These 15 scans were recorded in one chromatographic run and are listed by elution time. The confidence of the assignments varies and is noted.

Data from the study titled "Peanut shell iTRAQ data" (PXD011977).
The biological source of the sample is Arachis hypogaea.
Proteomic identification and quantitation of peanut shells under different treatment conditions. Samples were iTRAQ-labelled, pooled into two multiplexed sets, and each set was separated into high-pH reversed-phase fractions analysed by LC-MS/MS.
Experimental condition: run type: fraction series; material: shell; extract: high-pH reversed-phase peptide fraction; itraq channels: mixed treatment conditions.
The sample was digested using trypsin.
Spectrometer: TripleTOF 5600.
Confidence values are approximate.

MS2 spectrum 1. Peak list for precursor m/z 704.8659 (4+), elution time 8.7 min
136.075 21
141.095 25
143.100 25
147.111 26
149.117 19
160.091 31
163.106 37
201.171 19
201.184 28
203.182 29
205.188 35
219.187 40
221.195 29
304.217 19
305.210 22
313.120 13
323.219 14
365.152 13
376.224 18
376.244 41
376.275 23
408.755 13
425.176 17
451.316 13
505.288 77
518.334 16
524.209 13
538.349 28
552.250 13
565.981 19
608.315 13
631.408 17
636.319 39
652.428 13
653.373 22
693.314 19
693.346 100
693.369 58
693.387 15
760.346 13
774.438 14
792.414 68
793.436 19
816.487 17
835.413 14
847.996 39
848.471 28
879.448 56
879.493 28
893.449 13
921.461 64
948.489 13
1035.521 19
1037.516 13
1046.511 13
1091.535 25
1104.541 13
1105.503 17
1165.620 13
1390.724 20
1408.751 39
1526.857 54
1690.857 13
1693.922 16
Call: [iTRAQ8plex]-AEMGVENSPAGGTK[iTRAQ8plex]PEDSK[iTRAQ8plex]
Certainty: 99%
Runners-up: n/a
PTMs: an iTRAQ 8-plex tag on the N-terminus, an iTRAQ 8-plex tag on K14 and an iTRAQ 8-plex tag on K19; Elemental formula: C98[13C]21H198N31[15N]3O41S; Calculated mass: 2815.4790 Da; Precursor error: -15.8 ppm; Share of listed intensity explained: 37%; Cleavages seen: 11 of 18; Residues the ladder does not order: M3-G4, P9-A10, G11-E16
Fragment ions:
  305.21 intact tag
  376.24 b1+
  451.32 y1+
  505.29 b2+
  538.35 y2+
  631.41 int. TK[iTRAQ8plex]P
  653.37 y3+
  693.35 b4+
  792.41 b5+
  816.49 int. PAGGTK[iTRAQ8plex]
  848.00 y11++
  921.46 b6+
  1035.52 b7+
  1104.54 b8-H2O+
  1105.50 b8-NH3+
  1526.86 y9+

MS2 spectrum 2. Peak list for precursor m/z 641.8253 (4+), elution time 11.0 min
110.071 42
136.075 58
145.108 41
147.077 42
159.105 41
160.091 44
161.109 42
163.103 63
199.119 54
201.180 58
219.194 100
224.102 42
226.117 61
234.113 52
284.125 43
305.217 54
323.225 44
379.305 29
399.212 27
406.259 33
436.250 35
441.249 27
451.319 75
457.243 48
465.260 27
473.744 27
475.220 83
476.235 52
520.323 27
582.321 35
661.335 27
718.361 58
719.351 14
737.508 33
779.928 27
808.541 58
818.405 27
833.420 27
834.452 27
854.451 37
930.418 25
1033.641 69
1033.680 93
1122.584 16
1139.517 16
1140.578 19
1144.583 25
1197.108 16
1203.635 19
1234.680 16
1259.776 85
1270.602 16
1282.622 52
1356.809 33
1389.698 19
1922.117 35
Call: [iTRAQ8plex]-K[iTRAQ8plex]APQPEPMATEDSVPGSSQ
Certainty: 90%
Runners-up: n/a
PTMs: an iTRAQ 8-plex tag on the N-terminus and an iTRAQ 8-plex tag on K1; Elemental formula: C95[13C]14H178N28[15N]2O38S; Calculated mass: 2563.3049 Da; Precursor error: -12.8 ppm; Share of listed intensity explained: 19%; Cleavages seen: 8 of 18; Residues the ladder does not order: P3-Q4, P5-E6, M8-V14, P15-G16
Fragment ions:
  147.08 y1+
  475.22 y5+
  737.51 b1+
  808.54 b2+
  1033.68 b4+
  1122.58 b16++
  1259.78 b6+
  1356.81 b7+

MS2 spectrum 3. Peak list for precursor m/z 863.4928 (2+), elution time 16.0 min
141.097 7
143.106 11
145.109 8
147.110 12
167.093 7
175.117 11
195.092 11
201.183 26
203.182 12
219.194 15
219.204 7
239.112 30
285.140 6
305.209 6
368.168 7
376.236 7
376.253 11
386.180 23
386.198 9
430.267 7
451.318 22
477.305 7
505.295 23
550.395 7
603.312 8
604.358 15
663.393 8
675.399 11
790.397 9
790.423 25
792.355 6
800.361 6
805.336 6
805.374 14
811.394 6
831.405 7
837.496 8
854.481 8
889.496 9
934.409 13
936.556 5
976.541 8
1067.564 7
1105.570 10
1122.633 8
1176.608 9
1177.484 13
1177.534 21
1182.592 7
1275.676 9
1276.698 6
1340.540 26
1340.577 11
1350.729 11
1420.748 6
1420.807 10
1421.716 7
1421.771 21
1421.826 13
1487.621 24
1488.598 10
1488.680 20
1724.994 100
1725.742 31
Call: [iTRAQ8plex]-AEVADVSEAVK[iTRAQ8plex]
Certainty: 99%
Runners-up: n/a
PTMs: an iTRAQ 8-plex tag on the N-terminus and an iTRAQ 8-plex tag on K11; Elemental formula: C61[13C]14H128N18[15N]2O25; Calculated mass: 1724.9770 Da; Precursor error: -3.4 ppm; Share of listed intensity explained: 24%; Cleavages seen: 10 of 10; Residues the ladder does not order: none
Fragment ions:
  376.25 b1+
  451.32 y1+
  477.31 a2+
  505.30 b2+
  550.40 y2+
  604.36 b3+
  675.40 b4+
  790.42 b5+
  837.50 y5+
  854.48 p-H2O++
  889.50 b6+
  936.56 y6+
  976.54 b7+
  1105.57 b8+
  1122.63 y8+
  1176.61 b9+
  1275.68 b10+
  1350.73 y10+

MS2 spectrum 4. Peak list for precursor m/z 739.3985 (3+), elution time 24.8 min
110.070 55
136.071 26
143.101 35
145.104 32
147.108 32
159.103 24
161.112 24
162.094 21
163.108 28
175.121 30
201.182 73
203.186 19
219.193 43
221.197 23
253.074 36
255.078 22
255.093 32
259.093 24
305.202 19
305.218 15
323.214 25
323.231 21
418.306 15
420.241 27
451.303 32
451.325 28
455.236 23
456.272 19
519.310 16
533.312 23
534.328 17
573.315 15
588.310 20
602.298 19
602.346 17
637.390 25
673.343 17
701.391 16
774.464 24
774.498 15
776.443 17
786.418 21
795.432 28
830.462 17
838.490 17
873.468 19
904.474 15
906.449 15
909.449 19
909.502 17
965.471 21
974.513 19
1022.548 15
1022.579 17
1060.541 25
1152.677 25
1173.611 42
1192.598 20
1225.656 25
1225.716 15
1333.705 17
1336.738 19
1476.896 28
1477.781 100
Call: [iTRAQ8plex]-DVAIAHIQAYEIPTASGR
Certainty: 99%
Runners-up: n/a
PTMs: an iTRAQ 8-plex tag on the N-terminus; Elemental formula: C91[13C]7H158N27[15N]O30; Calculated mass: 2215.1904 Da; Precursor error: -7.5 ppm; Share of listed intensity explained: 16%; Cleavages seen: 9 of 17; Residues the ladder does not order: A3-A5, A9-E11, P13-G17
Fragment ions:
  110.07 immonium H
  175.12 y1+
  420.24 b1+
  456.27 b6++
  519.31 b2+
  588.31 y6+
  701.39 y7+
  774.46 b5+
  1152.68 b8+
  1192.60 y11+

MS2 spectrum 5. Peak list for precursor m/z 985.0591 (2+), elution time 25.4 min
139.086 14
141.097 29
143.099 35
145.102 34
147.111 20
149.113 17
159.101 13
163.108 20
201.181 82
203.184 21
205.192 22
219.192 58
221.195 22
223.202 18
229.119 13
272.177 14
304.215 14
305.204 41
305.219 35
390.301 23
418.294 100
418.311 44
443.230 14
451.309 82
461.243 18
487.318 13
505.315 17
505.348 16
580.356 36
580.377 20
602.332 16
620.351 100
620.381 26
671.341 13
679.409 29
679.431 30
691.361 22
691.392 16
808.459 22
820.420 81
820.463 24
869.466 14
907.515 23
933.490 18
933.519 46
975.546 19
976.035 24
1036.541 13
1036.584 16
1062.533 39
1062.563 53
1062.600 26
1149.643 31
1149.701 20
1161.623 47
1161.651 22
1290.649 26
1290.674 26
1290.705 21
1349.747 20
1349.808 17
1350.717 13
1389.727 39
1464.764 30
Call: [iTRAQ8plex]-ISDAELEVEVEK[iTRAQ8plex]
Certainty: 99%
Runners-up: n/a
PTMs: an iTRAQ 8-plex tag on the N-terminus and an iTRAQ 8-plex tag on K12; Elemental formula: C72[13C]14H145N19[15N]2O30; Calculated mass: 1968.0877 Da; Precursor error: +8.1 ppm; Share of listed intensity explained: 45%; Cleavages seen: 11 of 11; Residues the ladder does not order: none
Fragment ions:
  390.30 a1+
  418.29 b1+
  451.31 y1+
  487.32 b2-H2O+
  580.36 y2+
  602.33 b3-H2O+
  620.35 b3+
  679.43 y3+
  691.39 b4+
  808.46 y4+
  820.42 b5+
  933.52 b6+
  976.04 p-H2O++
  1036.58 y6+
  1062.56 b7+
  1149.64 y7+
  1161.62 b8+
  1290.67 b9+
  1349.75 y9+
  1389.73 b10+
  1464.76 y10+

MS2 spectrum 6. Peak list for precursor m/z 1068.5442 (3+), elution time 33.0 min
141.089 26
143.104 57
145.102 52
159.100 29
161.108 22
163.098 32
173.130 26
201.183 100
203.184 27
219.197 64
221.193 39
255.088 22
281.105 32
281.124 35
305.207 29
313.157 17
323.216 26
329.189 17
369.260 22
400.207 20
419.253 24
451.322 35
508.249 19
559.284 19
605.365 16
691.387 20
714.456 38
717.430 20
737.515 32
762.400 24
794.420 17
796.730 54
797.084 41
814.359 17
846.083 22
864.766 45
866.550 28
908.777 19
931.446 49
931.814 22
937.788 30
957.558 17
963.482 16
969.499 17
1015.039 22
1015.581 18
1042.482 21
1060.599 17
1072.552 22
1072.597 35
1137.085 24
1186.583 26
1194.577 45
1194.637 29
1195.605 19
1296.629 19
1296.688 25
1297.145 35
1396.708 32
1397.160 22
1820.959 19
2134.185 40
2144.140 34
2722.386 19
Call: [iTRAQ8plex]-K[iTRAQ8plex]EEK[iTRAQ8plex]VEEEDDEDFGMSLFD
Certainty: 90%
Runners-up: n/a
PTMs: an iTRAQ 8-plex tag on the N-terminus, an iTRAQ 8-plex tag on K1 and an iTRAQ 8-plex tag on K4; Elemental formula: C118[13C]21H215N30[15N]3O50S; Calculated mass: 3202.5632 Da; Precursor error: +14.8 ppm; Share of listed intensity explained: 15%; Cleavages seen: 6 of 18; Residues the ladder does not order: E3-K4, V5-E8, D12-D19
Fragment ions:
  369.26 b1++
  714.46 b4++
  737.52 b1+
  866.55 b2+
  957.56 b8++
  1072.60 b10++
  1137.09 b11++
  1396.71 b16-H2O++
  1397.16 b16-NH3++
  2144.14 b10+

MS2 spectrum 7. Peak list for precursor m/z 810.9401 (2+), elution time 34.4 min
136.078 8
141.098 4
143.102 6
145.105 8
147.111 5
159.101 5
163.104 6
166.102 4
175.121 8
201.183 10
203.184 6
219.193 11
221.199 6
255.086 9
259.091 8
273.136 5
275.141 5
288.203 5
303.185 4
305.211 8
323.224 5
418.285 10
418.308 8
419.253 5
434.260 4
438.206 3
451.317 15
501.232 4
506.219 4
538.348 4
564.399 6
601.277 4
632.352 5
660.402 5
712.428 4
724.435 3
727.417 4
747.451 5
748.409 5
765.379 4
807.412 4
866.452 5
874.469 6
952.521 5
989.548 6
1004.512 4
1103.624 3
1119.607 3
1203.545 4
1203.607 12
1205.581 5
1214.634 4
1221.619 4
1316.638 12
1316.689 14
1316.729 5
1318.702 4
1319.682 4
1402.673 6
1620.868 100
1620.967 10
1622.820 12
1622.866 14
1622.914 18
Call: [iTRAQ8plex]-LAEEIEENTLR
Certainty: 90%
Runners-up: n/a
PTMs: an iTRAQ 8-plex tag on the N-terminus; Elemental formula: C62[13C]7H117N18[15N]O25; Calculated mass: 1619.8673 Da; Precursor error: -1.0 ppm; Share of listed intensity explained: 12%; Cleavages seen: 5 of 10; Residues the ladder does not order: A2-E4, I5-E6, E7-T9
Fragment ions:
  175.12 y1+
  288.20 y2+
  632.35 y5+
  874.47 y7+
  989.55 b6+
  1203.61 y10+
  1214.63 b8-H2O+
  1316.64 b9-NH3+

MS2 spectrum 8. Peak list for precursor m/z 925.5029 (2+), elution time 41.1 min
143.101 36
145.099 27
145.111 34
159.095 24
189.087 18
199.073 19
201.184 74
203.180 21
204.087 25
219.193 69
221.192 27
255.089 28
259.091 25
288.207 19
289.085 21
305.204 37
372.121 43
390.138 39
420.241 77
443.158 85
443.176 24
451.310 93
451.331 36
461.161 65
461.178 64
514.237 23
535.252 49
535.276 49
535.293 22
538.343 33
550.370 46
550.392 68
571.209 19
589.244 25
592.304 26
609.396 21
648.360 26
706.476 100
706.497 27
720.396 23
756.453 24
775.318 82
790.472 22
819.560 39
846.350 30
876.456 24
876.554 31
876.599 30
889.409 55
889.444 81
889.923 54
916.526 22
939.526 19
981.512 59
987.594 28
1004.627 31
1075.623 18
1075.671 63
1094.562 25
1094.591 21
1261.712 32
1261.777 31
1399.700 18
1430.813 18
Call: [Acetyl]-MDTAQWAQGIGVVK[iTRAQ8plex]
Certainty: 99%
Runners-up: n/a
PTMs: acetylation on the N-terminus and an iTRAQ 8-plex tag on K14; Elemental formula: C75[13C]7H132N21[15N]O24S; Calculated mass: 1848.9711 Da; Precursor error: +10.9 ppm; Share of listed intensity explained: 36%; Cleavages seen: 11 of 13; Residues the ladder does not order: M1-D2, G11-V12
Fragment ions:
  289.09 b2+
  372.12 b3-H2O+
  390.14 b3+
  443.16 b4-H2O+
  451.31 y1+
  461.18 b4+
  538.34 y8++
  550.39 y2+
  571.21 b5-H2O+
  706.48 y4+
  775.32 b6+
  819.56 y5+
  846.35 b7+
  876.60 y6+
  1004.63 y7+
  1075.67 y8+
  1261.78 y9+

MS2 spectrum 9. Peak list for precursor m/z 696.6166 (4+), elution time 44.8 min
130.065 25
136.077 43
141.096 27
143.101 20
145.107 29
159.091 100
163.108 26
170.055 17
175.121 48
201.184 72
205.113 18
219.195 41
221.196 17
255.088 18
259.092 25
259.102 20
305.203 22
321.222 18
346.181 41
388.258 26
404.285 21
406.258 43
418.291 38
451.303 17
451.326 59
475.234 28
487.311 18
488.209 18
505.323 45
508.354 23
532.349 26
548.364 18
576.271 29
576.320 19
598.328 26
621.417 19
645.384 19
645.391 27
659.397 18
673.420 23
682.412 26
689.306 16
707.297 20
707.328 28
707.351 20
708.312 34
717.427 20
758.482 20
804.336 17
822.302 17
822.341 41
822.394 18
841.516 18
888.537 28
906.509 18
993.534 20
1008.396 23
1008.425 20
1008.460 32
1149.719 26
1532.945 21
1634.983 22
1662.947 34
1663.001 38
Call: [iTRAQ8plex]-TVPDK[iTRAQ8plex]LTLGEIWDMTEGNR
Certainty: 99%
Runners-up: n/a
PTMs: an iTRAQ 8-plex tag on the N-terminus and an iTRAQ 8-plex tag on K5; Elemental formula: C108[13C]14H199N31[15N]2O38S; Calculated mass: 2782.4785 Da; Precursor error: -14.8 ppm; Share of listed intensity explained: 38%; Cleavages seen: 12 of 18; Residues the ladder does not order: P3-K5, L6-T7, L8-E10, G17-N18
Fragment ions:
  159.09 immonium W
  175.12 y1+
  346.18 y3+
  406.26 b1+
  475.23 y4+
  487.31 b2-H2O+
  505.32 b2+
  576.27 y5+
  645.39 int. PDK[iTRAQ8plex]
  673.42 b7-H2O++
  682.41 b7++
  689.31 y6-H2O+
  707.33 y6+
  758.48 b9-H2O++
  804.34 y7-H2O+
  822.34 y7+
  888.54 b11++
  1008.43 y8+
  1149.72 b5+
  1663.00 b10+

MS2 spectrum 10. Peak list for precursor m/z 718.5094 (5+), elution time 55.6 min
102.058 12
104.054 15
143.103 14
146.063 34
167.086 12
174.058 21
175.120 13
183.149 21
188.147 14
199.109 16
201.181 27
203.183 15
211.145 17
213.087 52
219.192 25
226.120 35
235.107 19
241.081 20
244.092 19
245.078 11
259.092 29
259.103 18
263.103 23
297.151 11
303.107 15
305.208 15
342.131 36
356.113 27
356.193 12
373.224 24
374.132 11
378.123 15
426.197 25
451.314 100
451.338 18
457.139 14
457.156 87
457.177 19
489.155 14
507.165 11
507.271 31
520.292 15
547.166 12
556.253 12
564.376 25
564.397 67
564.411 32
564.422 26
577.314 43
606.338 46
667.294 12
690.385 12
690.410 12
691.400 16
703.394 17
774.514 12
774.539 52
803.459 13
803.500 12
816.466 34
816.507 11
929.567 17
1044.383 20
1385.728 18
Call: [Acetyl]-MEEDFDMPQAEEMNEDFDLPDEDPILK[iTRAQ8plex]
Certainty: 60%
Runners-up: n/a
Fragment ions:
  104.05 immonium M
  146.06 a1+
  174.06 b1+
  297.15 int. PQA
  305.21 intact tag
  426.20 int. PQAE
  451.31 y1+
  457.16 int. PDED
  507.17 int. EDFD
  547.17 b4+
  564.40 y2+
  774.54 y4+

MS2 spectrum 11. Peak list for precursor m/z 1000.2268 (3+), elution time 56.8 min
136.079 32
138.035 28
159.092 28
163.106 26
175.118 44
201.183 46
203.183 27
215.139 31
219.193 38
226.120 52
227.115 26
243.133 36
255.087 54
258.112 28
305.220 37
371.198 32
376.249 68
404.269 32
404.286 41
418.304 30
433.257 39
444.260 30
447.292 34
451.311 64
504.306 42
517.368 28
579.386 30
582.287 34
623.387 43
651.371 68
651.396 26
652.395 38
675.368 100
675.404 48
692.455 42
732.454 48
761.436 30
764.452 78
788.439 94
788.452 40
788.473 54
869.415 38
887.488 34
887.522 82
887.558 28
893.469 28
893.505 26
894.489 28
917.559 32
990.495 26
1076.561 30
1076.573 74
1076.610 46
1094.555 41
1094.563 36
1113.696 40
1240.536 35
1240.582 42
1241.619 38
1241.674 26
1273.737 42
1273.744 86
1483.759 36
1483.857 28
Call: [iTRAQ8plex]-AAGFIENSFLELEPGAINELQK[iTRAQ8plex]
Certainty: 50%
Runners-up: [iTRAQ8plex]-AAGFIENSFLELEPGALNELQK[iTRAQ8plex] (50%)
Leucine and isoleucine cannot be told apart here.
Fragment ions for the first candidate:
  226.12 int. PGA
  376.25 b1+
  447.29 b2+
  451.31 y1+
  504.31 b3+
  579.39 y2+
  582.29 int. PGAINE
  651.37 b4+
  692.46 y3+
  764.45 b5+
  893.51 b6+
  990.50 b7-NH3+
  1076.57 b8-H2O+
  1094.56 b8+
  1241.62 b9+
  1273.74 y9+
  1483.76 b11+

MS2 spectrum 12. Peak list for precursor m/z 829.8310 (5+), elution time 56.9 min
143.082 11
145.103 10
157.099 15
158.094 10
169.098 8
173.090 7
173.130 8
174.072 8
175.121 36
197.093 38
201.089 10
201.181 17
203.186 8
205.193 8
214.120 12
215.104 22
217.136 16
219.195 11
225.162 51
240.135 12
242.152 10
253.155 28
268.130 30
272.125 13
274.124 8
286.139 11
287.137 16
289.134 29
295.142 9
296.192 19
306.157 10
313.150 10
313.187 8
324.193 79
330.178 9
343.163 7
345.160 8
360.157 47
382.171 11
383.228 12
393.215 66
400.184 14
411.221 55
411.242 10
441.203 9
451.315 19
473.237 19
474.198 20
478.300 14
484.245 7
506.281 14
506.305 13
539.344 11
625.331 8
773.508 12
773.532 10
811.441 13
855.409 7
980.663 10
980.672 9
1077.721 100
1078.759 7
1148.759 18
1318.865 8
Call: [Acetyl]-ATANPFDLLGDDAEDPSQQLAAAEAMAAAVAPPK[iTRAQ8plex]K[iTRAQ8plex]
Certainty: 60%
Runners-up: n/a
Fragment ions:
  197.09 b2-H2O+
  214.12 int. AAA
  215.10 b2+
  242.15 int. AAV
  268.13 b3-H2O+
  272.13 int. AAE
  286.14 b3+
  287.14 int. TAN
  295.14 int. PSQ-H2O
  313.15 int. PSQ
  313.19 int. QLA
  343.16 int. AAAE
  345.16 int. AMAA
  360.16 int. PFD
  382.17 b4-H2O+
  400.18 b4+
  451.32 y1+
  473.24 int. PFDL
  474.20 int. NPFD
  625.33 int. PSQQLA
  980.67 y3+
  1077.72 y4+
  1148.76 y5+
  1318.87 y7+

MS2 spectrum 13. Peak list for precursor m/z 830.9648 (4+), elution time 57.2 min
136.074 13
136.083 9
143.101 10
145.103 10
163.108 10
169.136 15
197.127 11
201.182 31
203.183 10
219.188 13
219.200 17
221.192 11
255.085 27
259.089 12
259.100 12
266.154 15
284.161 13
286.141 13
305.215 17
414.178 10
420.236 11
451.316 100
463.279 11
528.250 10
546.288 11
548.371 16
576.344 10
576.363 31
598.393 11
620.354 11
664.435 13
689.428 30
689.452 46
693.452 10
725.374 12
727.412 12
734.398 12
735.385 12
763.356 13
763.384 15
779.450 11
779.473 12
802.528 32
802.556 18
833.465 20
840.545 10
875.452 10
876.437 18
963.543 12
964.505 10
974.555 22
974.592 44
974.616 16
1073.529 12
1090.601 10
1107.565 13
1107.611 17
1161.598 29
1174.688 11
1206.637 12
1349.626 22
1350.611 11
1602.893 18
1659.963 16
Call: [iTRAQ8plex]-TGLIIGDLSSGAESIPVSLVNDVDNVK[iTRAQ8plex]
Certainty: 90%
Runners-up: n/a
PTMs: an iTRAQ 8-plex tag on the N-terminus and an iTRAQ 8-plex tag on K27; Elemental formula: C131[13C]14H246N36[15N]2O49; Calculated mass: 3319.8336 Da; Precursor error: -1.1 ppm; Share of listed intensity explained: 35%; Cleavages seen: 11 of 26; Residues the ladder does not order: T1-G2, G6-D7, L8-S9, S10-I15, P16-V20, N21-V23, N25-V26
Fragment ions:
  284.16 int. PVS
  286.14 int. IGD
  451.32 y1+
  463.28 b2+
  548.37 a3+
  576.36 b3+
  664.44 y3+
  689.45 b4+
  779.45 y4+
  802.53 b5+
  974.59 b7+
  1107.61 y7+
  1174.69 b9+
  1602.89 y12+

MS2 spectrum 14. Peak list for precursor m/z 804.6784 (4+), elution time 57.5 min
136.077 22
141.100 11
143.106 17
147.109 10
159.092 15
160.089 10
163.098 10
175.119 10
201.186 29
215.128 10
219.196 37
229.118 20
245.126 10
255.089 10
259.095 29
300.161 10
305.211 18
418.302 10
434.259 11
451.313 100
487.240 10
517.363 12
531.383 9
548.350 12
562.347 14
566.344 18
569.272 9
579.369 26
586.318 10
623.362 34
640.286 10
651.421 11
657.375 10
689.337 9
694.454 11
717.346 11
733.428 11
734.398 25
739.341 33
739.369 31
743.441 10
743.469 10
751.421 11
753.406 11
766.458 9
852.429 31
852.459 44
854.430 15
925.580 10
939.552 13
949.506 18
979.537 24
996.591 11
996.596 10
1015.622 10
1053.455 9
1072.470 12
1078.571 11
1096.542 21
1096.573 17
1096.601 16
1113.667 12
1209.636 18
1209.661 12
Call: [iTRAQ8plex]-MSTDIPFILDALQSSDVVEVQGDK[iTRAQ8plex]
Certainty: 90%
Runners-up: n/a
PTMs: an iTRAQ 8-plex tag on the N-terminus and an iTRAQ 8-plex tag on K24; Elemental formula: C127[13C]14H231N33[15N]2O47S; Calculated mass: 3214.6893 Da; Precursor error: -1.5 ppm; Share of listed intensity explained: 34%; Cleavages seen: 10 of 23; Residues the ladder does not order: M1-D4, L9-V18, E19-V20
Fragment ions:
  305.21 intact tag
  451.31 y1+
  566.34 y2+
  623.36 y3+
  733.43 y4-H2O+
  734.40 y4-NH3+
  739.37 b4+
  751.42 y4+
  852.43 b5+
  949.51 b6+
  979.54 y6+
  1078.57 b7-H2O+
  1096.57 b7+
  1209.66 b8+

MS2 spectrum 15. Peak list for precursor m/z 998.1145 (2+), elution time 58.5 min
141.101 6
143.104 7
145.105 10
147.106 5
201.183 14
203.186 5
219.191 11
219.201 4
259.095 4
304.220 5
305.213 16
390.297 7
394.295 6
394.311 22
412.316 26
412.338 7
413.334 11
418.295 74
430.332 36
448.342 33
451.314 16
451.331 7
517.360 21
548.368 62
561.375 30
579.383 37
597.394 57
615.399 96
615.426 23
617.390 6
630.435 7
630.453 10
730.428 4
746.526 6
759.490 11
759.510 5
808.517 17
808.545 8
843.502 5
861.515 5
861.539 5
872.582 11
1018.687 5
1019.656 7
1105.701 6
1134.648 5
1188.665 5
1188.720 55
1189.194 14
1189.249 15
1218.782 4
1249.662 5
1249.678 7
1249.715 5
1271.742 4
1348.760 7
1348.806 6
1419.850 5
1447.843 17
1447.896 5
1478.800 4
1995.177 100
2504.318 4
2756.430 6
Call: [iTRAQ8plex]-IVIELFDDVVPK[iTRAQ8plex]
Certainty: 99%
Runners-up: n/a
PTMs: an iTRAQ 8-plex tag on the N-terminus and an iTRAQ 8-plex tag on K12; Elemental formula: C80[13C]14H155N19[15N]2O25; Calculated mass: 1994.1913 Da; Precursor error: +11.6 ppm; Share of listed intensity explained: 26%; Cleavages seen: 11 of 11; Residues the ladder does not order: none
Fragment ions:
  305.21 intact tag
  390.30 a1+
  418.30 b1+
  451.31 y1+
  517.36 b2+
  548.37 y2+
  630.45 b3+
  759.49 b4+
  861.54 y5+
  872.58 b5+
  1019.66 b6+
  1249.72 b8+
  1348.76 b9+
  1419.85 a10+
  1447.84 b10+